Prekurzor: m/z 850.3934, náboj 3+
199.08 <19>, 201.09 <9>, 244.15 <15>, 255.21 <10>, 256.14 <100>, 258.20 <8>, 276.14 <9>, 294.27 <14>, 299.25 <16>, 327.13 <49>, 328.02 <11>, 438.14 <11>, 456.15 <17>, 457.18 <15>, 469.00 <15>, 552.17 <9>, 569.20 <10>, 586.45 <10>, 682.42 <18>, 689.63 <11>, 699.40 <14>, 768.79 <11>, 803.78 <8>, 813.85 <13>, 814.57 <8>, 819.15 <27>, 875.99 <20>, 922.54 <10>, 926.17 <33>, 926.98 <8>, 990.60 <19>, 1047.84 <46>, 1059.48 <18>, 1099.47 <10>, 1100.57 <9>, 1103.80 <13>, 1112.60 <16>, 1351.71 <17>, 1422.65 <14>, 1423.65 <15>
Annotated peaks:
199.08	b2
256.14	b3
276.14	y2-H2O
294.27	y2
327.13	b4
438.14	b5-H2O
456.15	b5
552.17	b6-H2O
699.40	b7
768.79	y12 2+
814.57	b15 2+
819.15	y13 2+
922.54	y7
926.17	y15 2+
990.60	y16 2+
1047.84	y17 2+
1059.48	y8
1351.71	y10
1422.65	y11
1423.65	y11 13C
Possible identities:
#1 TN(-17.03)GAENETLTLAEYHEQEEIFK, probability 0.70
Measured neutral mass: 2548.158 Da

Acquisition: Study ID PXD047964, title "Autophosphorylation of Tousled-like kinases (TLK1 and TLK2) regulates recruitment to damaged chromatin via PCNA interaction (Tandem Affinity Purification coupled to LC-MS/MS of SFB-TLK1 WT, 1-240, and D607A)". The sample comes from Homo sapiens. Recorded for this sample: strain: HEK293T; material: cells; treatment: tandem affinity purification with SFB-TLK1 bait; extract: streptavidin and S-protein affinity purified complexes. Cleavage enzyme: trypsin. The mass spectrometer used for acquisition was Orbitrap Fusion Lumos. Fragment tolerance: 0.5 m/z.